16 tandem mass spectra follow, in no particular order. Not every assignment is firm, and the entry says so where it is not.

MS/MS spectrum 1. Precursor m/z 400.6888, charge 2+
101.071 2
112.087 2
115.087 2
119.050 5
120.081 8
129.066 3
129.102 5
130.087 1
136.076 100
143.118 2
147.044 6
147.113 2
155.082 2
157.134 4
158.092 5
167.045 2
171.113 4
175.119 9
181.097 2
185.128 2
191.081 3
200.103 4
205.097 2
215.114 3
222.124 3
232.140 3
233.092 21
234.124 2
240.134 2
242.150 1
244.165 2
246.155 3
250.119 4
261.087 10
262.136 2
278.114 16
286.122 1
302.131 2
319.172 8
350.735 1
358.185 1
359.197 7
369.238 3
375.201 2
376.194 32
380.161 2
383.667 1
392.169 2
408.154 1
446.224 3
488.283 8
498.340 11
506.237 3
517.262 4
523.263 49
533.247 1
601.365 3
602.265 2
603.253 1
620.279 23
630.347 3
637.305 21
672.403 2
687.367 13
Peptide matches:
  YNFGSGR, 0.98
Calculated mass: 799.3613 Da; Neutral mass: 799.363 Da; Residues the ladder does not order: none
Fragment matches: R-NH3 immonium 112.087, F immonium 120.081, Y immonium 136.076, y1-NH3 158.092, y1 175.119, int FG 205.097, y2-NH3 215.114, y2 232.140, a2 250.119, b2-NH3 261.087, y5 2+ 262.136, b2 278.114, y3 319.172, y4-H2O 358.185, y4 376.194, b3-NH3 408.154, y5-NH3 506.237, y5 523.263, y6-NH3 620.279, y6 637.305

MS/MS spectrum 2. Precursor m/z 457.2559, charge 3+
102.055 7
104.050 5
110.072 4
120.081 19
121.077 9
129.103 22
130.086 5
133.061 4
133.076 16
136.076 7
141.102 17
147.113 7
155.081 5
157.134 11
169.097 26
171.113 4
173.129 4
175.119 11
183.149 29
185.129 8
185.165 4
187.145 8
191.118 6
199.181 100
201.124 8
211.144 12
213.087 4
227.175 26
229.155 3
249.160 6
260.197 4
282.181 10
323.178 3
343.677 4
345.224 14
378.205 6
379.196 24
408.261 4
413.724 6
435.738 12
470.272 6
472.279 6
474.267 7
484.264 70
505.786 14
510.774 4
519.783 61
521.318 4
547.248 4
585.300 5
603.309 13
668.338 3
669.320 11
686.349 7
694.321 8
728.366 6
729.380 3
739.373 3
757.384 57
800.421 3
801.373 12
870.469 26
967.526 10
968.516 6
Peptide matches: unknown
Neutral mass: 1368.746 Da

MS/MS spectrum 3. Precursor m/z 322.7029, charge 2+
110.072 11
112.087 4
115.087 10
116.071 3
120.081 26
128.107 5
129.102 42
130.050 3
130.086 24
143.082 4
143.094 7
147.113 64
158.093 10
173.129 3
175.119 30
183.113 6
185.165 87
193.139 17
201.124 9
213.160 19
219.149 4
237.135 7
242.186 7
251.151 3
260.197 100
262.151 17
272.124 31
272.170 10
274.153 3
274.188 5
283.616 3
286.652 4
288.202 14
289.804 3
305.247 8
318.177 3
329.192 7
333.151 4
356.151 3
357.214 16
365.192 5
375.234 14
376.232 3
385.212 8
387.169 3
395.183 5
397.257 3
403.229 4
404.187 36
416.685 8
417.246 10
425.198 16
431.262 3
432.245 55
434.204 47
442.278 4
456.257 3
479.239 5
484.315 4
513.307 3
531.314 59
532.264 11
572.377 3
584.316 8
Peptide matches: none found
Neutral mass: 643.391 Da

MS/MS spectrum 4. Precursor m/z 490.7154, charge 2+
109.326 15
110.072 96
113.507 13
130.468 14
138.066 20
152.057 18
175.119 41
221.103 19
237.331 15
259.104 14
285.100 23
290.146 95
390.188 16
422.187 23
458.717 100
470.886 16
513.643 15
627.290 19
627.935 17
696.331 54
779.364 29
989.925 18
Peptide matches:
  HM(ox)YKDDR, 0.75
  another sequence or form, 0.25
Neutral mass: 979.416 Da
Fragment matches: H immonium 110.072, y1 175.119, b2-CH4SO 221.103, b2 285.100, y2 290.146, y6-CH4SO 2+ 390.188, y6 2+ 422.187, parent-CH4SO 2+ 458.717, b5-CH4SO 627.290, y5 696.331, y6-CH4SO 779.364

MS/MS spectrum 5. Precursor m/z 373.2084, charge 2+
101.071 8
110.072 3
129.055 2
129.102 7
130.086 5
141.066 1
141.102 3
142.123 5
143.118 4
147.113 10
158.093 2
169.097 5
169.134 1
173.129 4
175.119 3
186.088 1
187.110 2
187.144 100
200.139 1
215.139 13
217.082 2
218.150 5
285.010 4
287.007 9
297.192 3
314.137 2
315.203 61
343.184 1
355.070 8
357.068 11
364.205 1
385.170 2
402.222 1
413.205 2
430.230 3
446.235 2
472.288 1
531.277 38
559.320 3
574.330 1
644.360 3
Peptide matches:
  TITDPAK, 0.98
Calculated mass: 744.4018 Da; Neutral mass: 744.402 Da; Residues the ladder does not order: none
Fragment matches: y1-H2O 129.102, y1-NH3 130.086, int PA-CO 141.102, y1 147.113, int PA 169.097, a2 187.144, y2-H2O 200.139, b2 215.139, int TD 217.082, y2 218.150, y3-H2O 297.192, int TDP 314.137, y3 315.203, parent-H2O 2+ 364.205, int TDPA 385.170, b4-H2O 413.205, y4 430.230, y5 531.277, y6 644.360

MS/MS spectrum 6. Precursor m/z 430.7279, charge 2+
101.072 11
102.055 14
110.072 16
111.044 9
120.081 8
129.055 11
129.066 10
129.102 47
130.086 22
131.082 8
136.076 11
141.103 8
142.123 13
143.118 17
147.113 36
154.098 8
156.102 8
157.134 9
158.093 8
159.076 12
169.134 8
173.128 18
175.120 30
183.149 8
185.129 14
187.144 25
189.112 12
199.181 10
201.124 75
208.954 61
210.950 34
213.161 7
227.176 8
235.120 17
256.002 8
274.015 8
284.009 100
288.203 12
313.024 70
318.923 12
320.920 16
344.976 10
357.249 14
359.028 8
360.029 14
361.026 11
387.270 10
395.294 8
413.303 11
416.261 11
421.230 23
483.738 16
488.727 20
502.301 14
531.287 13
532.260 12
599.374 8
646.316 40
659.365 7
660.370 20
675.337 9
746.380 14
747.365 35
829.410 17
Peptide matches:
  LTDDQLR, 0.90
Calculated mass: 859.4399 Da; Neutral mass: 859.441 Da; Residues the ladder does not order: none
Fragment matches: Q immonium 101.072, y1-NH3 158.093, y1 175.120, a2 187.144, y2 288.203, y3 416.261, y4 531.287, y5 646.316, y6 747.365

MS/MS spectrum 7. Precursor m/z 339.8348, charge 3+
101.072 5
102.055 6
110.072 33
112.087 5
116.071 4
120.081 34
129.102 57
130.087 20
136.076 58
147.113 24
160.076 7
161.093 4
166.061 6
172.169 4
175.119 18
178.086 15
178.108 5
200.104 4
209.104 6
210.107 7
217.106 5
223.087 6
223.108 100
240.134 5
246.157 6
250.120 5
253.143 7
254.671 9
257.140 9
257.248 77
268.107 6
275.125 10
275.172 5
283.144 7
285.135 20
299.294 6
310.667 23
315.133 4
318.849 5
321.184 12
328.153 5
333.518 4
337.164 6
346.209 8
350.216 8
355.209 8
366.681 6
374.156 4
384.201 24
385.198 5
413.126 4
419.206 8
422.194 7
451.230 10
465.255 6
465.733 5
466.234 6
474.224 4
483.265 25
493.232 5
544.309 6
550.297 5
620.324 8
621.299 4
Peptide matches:
  SYFHHAQK, 0.99
Calculated mass: 1016.4828 Da; Neutral mass: 1016.483 Da; Residues the ladder does not order: none
Fragment matches: Q immonium 101.072, H immonium 110.072, F immonium 120.081, y1-H2O 129.102, y1-NH3 130.087, Y immonium 136.076, y1 147.113, int AQ 200.104, int HA 209.104, a2 223.108, int FH-CO 257.140, int HH 275.125, y2 275.172, int FH 285.135, y5 2+ 310.667, int HAQ 337.164, y3 346.209, y6 2+ 384.201, int FHH 422.194, y4-H2O 465.255, y7 2+ 465.733, y7 2+ isotope 466.234, int HHAQ 474.224, y4 483.265, int FHHA 493.232, y5 620.324

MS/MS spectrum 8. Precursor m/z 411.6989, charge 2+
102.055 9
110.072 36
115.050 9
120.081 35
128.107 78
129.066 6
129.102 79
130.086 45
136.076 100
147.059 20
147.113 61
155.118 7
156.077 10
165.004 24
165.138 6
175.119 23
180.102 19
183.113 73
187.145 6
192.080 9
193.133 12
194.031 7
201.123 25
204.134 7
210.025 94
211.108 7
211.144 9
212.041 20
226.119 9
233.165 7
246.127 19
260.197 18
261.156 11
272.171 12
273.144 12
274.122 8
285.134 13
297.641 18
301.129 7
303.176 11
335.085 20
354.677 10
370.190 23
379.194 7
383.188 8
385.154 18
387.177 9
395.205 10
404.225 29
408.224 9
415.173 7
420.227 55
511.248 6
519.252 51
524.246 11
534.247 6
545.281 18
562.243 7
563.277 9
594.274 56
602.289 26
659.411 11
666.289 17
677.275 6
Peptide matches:
  GGYHFNK, 0.90
Calculated mass: 821.3820 Da; Neutral mass: 821.383 Da; Residues the ladder does not order: none
Fragment matches: H immonium 110.072, b2 115.050, F immonium 120.081, y1-H2O 129.102, y1-NH3 130.086, Y immonium 136.076, y1 147.113, y2 261.156, y4 2+ 273.144, y5 2+ 354.677, y6 2+ 383.188, a4 387.177, y3 408.224, b4 415.173, a5 534.247, y4 545.281, b5 562.243

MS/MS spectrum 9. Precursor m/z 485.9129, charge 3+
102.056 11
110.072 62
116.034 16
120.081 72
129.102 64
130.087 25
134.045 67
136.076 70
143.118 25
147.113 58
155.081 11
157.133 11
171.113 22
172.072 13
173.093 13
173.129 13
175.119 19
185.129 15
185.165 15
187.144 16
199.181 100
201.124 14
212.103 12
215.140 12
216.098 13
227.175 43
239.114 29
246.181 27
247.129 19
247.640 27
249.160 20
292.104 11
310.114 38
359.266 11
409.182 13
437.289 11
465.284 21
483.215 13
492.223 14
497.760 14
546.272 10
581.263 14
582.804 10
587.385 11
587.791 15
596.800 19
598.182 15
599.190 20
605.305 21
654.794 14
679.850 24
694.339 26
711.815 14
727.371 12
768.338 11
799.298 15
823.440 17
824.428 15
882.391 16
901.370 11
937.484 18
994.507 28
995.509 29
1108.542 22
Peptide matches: unknown
Neutral mass: 1454.717 Da

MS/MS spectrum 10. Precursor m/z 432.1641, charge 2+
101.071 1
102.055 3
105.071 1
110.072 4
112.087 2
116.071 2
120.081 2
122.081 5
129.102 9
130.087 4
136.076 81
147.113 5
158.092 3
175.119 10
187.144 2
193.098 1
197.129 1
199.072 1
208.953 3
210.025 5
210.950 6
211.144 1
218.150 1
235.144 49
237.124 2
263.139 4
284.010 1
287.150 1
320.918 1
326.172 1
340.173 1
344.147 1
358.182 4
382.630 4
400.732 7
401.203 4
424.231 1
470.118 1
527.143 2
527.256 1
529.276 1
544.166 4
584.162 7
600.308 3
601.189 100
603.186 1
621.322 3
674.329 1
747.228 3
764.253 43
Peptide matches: no reliable match
Neutral mass: 862.314 Da

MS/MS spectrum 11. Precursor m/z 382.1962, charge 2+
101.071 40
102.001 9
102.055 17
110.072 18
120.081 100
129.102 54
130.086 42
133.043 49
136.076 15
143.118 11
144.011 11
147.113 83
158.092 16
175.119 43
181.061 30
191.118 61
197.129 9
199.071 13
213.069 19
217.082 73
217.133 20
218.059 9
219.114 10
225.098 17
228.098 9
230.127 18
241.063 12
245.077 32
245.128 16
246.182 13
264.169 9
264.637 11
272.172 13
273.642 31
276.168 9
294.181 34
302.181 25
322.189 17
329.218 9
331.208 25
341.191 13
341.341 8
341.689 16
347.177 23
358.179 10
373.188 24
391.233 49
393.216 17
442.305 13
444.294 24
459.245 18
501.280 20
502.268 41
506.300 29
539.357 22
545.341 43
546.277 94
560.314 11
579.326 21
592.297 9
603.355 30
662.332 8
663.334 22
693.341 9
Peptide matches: not identified
Neutral mass: 762.378 Da

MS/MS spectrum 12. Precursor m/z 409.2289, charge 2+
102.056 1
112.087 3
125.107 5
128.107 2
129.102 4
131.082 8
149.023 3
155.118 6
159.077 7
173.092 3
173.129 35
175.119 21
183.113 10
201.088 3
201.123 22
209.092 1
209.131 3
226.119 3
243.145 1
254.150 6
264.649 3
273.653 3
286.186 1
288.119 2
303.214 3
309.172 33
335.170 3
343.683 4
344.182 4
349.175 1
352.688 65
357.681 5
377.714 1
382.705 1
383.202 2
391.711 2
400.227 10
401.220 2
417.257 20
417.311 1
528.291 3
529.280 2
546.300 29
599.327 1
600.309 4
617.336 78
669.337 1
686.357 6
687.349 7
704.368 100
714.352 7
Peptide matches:
  LSAENKR, 0.95
Calculated mass: 816.4454 Da; Neutral mass: 816.443 Da; Residues the ladder does not order: none
Fragment matches: E immonium 102.056, R-NH3 immonium 112.087, int SA-CO 131.082, int SA 159.077, int AE-CO 173.092, a2 173.129, y1 175.119, b2-H2O 183.113, int AE 201.088, b2 201.123, int NK 243.145, b3-H2O 254.150, y4-H2O 2+ 264.649, y4 2+ 273.653, y2-NH3 286.186, int SAE 288.119, y2 303.214, y5 2+ 309.172, y6-H2O 2+ 343.683, y6 2+ 352.688, parent-H2O 2+ 400.227, y3 417.257, y4-H2O 528.291, y4 546.300, y5-H2O 599.327, y5-NH3 600.309, y5 617.336, y6-H2O 686.357, y6-NH3 687.349, y6 704.368

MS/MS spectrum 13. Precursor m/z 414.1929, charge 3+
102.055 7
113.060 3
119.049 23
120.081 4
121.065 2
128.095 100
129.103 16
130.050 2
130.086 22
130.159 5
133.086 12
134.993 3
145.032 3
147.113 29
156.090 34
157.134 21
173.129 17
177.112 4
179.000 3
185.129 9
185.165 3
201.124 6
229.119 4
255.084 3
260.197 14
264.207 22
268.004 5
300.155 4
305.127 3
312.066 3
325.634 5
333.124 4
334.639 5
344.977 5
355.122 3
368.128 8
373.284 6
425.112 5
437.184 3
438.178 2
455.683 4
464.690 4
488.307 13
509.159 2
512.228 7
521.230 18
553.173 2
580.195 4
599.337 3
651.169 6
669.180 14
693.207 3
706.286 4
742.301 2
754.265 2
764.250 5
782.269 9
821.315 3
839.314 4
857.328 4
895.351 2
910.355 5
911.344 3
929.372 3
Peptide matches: no confident match
Neutral mass: 1239.557 Da

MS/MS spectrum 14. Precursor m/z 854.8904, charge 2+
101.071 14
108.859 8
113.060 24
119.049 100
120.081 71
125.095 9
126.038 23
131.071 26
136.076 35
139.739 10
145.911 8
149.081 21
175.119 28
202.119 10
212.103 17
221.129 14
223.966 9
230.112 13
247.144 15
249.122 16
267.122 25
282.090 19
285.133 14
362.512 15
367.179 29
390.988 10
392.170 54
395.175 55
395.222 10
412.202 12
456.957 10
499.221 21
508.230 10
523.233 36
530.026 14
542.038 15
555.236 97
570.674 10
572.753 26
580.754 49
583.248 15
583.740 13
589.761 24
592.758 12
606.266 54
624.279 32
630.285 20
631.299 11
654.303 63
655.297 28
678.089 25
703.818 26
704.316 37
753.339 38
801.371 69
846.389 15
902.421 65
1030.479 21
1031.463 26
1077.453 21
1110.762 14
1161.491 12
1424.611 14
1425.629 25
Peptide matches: unassigned
Neutral mass: 1707.766 Da

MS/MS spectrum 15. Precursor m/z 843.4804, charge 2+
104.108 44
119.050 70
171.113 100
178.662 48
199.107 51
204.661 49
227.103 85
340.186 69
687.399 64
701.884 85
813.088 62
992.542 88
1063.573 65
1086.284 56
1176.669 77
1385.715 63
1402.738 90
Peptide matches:
  VALPELASFAALGDALK, 0.90
Calculated mass: 1684.9400 Da; Neutral mass: 1684.946 Da; Residues the ladder does not order: V1-A2, P4-E5, S8-A10, A11-K17
Fragment matches: b2 171.113, int PE-CO 199.107, int PE 227.103, int LPE 340.186, y7 687.399, y14 2+ 701.884, y10 992.542, y11 1063.573, y12 1176.669, y14-NH3 1385.715, y14 1402.738

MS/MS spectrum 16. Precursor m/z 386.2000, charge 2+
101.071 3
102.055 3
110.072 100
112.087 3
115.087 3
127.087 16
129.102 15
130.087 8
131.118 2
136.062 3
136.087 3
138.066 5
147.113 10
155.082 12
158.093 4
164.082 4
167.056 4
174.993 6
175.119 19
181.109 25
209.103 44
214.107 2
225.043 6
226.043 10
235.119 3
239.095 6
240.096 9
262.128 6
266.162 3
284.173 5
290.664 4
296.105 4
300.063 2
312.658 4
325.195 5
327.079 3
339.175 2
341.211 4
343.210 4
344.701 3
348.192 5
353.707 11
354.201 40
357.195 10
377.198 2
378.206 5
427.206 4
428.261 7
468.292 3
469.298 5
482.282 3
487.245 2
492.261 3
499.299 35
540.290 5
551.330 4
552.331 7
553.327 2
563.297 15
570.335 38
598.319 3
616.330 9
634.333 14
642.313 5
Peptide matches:
  HAAGLM(ox)R, 0.65
  another sequence or form, 0.35
Neutral mass: 770.385 Da
Fragment matches: H immonium 110.072, R-NH3 immonium 112.087, y1-NH3 158.093, y1 175.119, a2 181.109, b2 209.103, b3-H2O 262.128, parent-CH4SO 2+ 354.201, parent-H2O 2+ 377.198, y4-CH4SO 428.261, y4 492.261, y5-CH4SO 499.299, y5 563.297, y6-CH4SO 570.335, y6 634.333

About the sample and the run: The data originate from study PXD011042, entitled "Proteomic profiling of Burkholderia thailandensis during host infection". The study's record names Homo sapiens and Burkholderia thailandensis. Proteolysis was carried out with trypsin. Spectra from Q Exactive.